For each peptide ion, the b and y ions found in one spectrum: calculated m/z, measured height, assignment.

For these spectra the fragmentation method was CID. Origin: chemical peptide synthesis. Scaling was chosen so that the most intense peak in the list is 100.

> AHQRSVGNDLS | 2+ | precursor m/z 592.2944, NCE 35
209.103; 6 b2
337.162; 2 b3
340.185; 1 b6 2+
425.718; 3 b8 2+
483.231; 73 b9 2+
493.263; 3 b4
505.225; 1 y5
539.773; 100 b10 2+
556.776; 4 y10 2+
580.295; 5 b5
679.363; 14 b6
736.385; 3 b7
847.427; 4 y8
850.428; 3 b8
965.455; 3 b9
975.485; 11 y9

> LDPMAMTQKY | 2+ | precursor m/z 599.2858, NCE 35
182.081; 61 y1
229.118; 37 b2
310.176; 100 y2
326.171; 4 b3
457.212; 4 b4
485.230; 27 y8 2+
508.749; 41 b9 2+
528.249; 6 b5
539.282; 4 y4
542.744; 4 y9 2+
659.289; 4 b6
888.395; 29 b8
969.453; 41 y8
1016.490; 75 b9

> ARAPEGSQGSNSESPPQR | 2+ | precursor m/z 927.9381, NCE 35
396.235; 1 b4
400.230; 1 y3
497.283; 45 y4
525.278; 31 b5
582.299; 1 b6
584.315; 76 y5
669.331; 2 b7
713.358; 6 y6
730.324; 1 y14 2+
778.850; 9 y15 2+
797.390; 8 b8
800.390; 10 y7
814.369; 5 y16 2+
854.411; 6 b9
892.420; 2 y17 2+
914.433; 7 y8
941.444; 2 b10
1001.465; 8 y9
1055.486; 9 b11
1058.486; 24 y10
1142.518; 5 b12
1186.545; 8 y11
1271.561; 100 b13
1273.577; 9 y12
1330.598; 83 y13
1358.593; 56 b14
1455.646; 1 b15
1459.641; 2 y14
1556.694; 23 y15
1627.731; 14 y16
1680.757; 16 b17

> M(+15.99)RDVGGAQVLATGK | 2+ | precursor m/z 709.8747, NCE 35
204.134; 7 y2
304.144; 5 b2
305.182; 60 y3
352.163; 7 b7 2+
358.719; 16 y7 2+
376.219; 65 y4
416.193; 23 b8 2+
419.171; 28 b3
422.748; 7 y9 2+
451.259; 5 y10 2+
465.727; 56 b9 2+
489.303; 72 y5
500.793; 19 y11 2+
518.239; 14 b4
522.269; 47 b10 2+
557.787; 16 b11 2+
558.306; 7 y12 2+
575.261; 9 b5
588.372; 35 y6
608.311; 16 b12 2+
632.282; 23 b6
636.357; 16 y13 2+
703.319; 16 b7
716.430; 7 y7
787.467; 7 y8
831.378; 44 b8
844.489; 7 y9
901.510; 26 y10
930.446; 72 b9
1000.579; 100 y11
1043.530; 77 b10
1114.567; 84 b11
1115.605; 58 y12
1215.615; 42 b12
1272.636; 23 b13

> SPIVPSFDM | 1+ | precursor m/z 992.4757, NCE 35
397.245; 4 b4
412.154; 2 y3
499.186; 1 y4
581.329; 1 b6
596.238; 100 y5
695.307; 15 y6
728.398; 6 b7
843.425; 9 b8

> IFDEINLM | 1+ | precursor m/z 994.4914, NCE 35
376.187; 5 b3
490.269; 5 y4
505.229; 18 b4
618.313; 18 b5
619.312; 8 y5
732.356; 37 b6
734.339; 1 y6
845.440; 100 b7

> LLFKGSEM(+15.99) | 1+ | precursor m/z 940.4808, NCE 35
374.244; 9 b3
439.149; 1 y4
502.339; 10 b4
559.360; 14 b5
567.244; 28 y5
646.392; 22 b6
714.313; 45 y6
775.435; 100 b7
827.397; 3 y7

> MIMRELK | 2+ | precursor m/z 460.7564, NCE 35
147.113; 9 y1
245.132; 9 b2
260.197; 55 y2
331.162; 1 b5 2+
338.694; 3 y5 2+
389.239; 3 y3
395.236; 9 y6 2+
532.273; 3 b4
545.341; 5 y4
661.316; 100 b5
676.381; 51 y5
774.400; 44 b6
789.465; 10 y6